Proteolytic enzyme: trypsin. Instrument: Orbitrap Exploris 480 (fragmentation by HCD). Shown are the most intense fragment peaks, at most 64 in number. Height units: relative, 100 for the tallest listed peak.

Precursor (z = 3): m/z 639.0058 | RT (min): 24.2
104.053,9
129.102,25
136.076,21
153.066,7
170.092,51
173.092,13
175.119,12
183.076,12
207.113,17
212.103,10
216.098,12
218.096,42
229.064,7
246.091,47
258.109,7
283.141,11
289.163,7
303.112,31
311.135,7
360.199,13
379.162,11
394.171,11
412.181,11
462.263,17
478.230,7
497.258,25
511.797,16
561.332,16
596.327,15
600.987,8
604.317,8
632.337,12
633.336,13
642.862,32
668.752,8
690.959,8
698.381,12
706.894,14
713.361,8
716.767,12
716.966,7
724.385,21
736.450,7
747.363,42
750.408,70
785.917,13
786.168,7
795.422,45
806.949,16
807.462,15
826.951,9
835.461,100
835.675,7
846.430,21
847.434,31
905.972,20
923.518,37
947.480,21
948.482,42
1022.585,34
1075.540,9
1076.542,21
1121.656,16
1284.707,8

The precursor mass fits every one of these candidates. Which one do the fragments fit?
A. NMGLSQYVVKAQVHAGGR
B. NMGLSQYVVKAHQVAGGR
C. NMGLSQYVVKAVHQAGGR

NMGLSQYVVKAQVHAGGR, labeled A. b and y ions with a match: 21 for A, 19 for B and 19 for C.

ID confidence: firm, 99%
Ions assigned:
- y(16)++, 835.46
- y(14)++, 750.41
- b(2)+, 246.09
- y(8)+, 795.42
- a(2)+, 218.10
- y(9)+, 923.52
- y(10)+, 1022.59
- y(12)++, 642.86
- b(3)+, 303.11
- y(5)+, 497.26
- imm(Y), 136.08
- y(7)+, 724.39
- y(9)++, 462.26
- y(10)++, 511.80
- y(11)+, 1121.66
- y(15)++, 806.95
- y(11)++, 561.33
- y(6)+, 596.33
- y(13)++, 706.89
- y(4)+, 360.20
- y(1)+, 175.12
- y(13)-NH3++, 698.38
- internal-SQ, 216.10
- internal-SQY, 379.16
- y(16)-NH3++, 826.95
- imm(M), 104.05
- y(12)+, 1284.71
- y(17)+++, 600.99
- y(3)+, 289.16
- internal-SQYV, 478.23
- b(2)-NH3+, 229.06